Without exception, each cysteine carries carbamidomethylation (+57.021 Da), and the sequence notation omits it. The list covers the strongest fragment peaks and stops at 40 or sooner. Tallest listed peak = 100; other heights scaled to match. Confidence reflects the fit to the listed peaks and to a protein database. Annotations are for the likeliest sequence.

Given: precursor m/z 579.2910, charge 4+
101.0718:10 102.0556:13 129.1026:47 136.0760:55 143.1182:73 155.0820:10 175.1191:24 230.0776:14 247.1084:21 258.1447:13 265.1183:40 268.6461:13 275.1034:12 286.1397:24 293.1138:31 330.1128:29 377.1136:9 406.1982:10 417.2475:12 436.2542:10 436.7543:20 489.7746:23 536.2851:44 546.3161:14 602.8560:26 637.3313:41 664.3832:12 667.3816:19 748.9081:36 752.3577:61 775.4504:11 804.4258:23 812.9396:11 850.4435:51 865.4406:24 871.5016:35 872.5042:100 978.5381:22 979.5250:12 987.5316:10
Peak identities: {"y1 +R": 175.1191, "y4 +PTY": 536.2851, "y4 2+": 268.6461, "y5 +K": 664.3832, "y7 +GE": 850.4435, "y8 +K": 978.5381, "y8 2+": 489.7746, "y9 2+ +I": 546.3161, "y10 2+ +I": 602.8560, "y11 2+ +E": 667.3816, "y12 2+ +Y": 748.9081, "y13 2+ +Q": 812.9396, "y13-NH3 2+": 804.4258, "b3-H2O": 330.1128, "b13-H2O 2+": 752.3577, "a1": 102.0556, "int. DN": 230.0776, "int. TY-H2O": 247.1084, "int. EK": 258.1447, "int. TY": 265.1183, "int. YE-H2O": 275.1034, "int. YE": 293.1138, "int. M(ox)DN": 377.1136, "int. YEI": 406.1982, "Q immonium": 101.0718, "Y immonium": 136.0760}
Suggested sequence: EAM(ox)DNIQYEIIKGEKPTYR
Conf.: firm
Modified residues: oxidation on M3
Calculated monoisotopic mass: 2313.1311 Da
Precursor error: +1.6 ppm
Observed mass: 2313.135 Da
Order not fixed by the main ion series: E1-I6, G13-E14, P16-Y18

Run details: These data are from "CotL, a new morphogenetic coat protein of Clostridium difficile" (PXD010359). Sampled organism(s): Clostridioides difficile 630. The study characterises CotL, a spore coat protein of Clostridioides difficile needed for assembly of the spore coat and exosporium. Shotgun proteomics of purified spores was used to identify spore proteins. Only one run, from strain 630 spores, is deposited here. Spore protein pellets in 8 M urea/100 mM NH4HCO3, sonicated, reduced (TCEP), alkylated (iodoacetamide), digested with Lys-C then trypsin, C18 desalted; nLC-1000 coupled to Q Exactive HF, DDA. The sample: strain: 630; material: spores; extract: total spore proteins, urea 8 M. The digest was prepared with trypsin. These are HCD spectra acquired on Q Exactive HF.